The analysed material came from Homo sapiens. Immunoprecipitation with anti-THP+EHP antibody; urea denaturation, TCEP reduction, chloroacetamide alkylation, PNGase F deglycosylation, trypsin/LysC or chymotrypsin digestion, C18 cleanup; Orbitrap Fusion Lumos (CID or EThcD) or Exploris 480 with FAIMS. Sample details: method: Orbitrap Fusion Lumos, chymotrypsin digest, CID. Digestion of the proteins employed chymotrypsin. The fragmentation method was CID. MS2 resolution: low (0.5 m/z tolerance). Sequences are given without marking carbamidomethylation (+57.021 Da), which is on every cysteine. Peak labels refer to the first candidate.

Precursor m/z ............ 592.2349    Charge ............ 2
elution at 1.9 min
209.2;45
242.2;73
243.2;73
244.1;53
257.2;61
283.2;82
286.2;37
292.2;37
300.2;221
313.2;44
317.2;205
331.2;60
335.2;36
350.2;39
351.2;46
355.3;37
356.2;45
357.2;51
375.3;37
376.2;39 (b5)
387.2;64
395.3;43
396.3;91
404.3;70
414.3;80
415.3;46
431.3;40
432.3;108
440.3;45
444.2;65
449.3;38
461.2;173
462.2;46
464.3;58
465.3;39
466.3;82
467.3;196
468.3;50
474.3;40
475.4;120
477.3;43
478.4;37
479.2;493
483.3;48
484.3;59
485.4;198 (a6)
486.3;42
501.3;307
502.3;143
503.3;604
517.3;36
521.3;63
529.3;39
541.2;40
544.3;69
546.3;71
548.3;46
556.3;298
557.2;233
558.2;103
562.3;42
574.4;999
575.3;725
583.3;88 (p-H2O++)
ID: SSSGGHGGSSSGGY, outside chance, 25%